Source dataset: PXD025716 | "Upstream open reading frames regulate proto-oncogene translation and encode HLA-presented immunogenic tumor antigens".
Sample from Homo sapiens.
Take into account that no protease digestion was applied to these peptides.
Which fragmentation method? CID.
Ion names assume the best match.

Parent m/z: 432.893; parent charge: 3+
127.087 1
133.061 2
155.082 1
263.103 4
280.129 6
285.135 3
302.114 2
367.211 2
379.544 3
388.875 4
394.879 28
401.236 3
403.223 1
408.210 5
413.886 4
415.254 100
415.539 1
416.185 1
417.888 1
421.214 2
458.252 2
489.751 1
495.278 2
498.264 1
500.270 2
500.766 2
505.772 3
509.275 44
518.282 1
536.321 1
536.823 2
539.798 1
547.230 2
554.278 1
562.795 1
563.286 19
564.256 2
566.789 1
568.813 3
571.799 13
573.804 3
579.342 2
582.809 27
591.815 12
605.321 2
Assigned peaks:
y1+ +N	133.061
y2+ +F	280.129
y4+ +FH	564.256
y7++ +RFK	498.264
y8++ +F	571.799
y9+++ +P	413.886
b2+ +GP	155.082
b4+ +FR	458.252
b5+ +F	605.321
b6++ +K	367.211
b8++ +FH	509.275
b9++ +F	582.809
y2-NH3+	263.103
y4-NH3+	547.230
y7-NH3++	489.751
y8-NH3++	563.286
b8-H2O++	500.270
b8-NH3++	500.766
b9-H2O++	573.804
a2+	127.087
int(FH)	285.135
int(FRFK)	579.342
ID: GPFRFKFHFN
Estimated probability: 99%
Modified residues: none
Backbone bonds with an ion: 8 of 9
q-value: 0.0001
Source protein: DnaJ homolog subfamily C member 3 (DNAJC3, Q13217)
Position in protein: 495-504
Neutral mass: 1295.657 Da
Residues the ladder does not order: F7-H8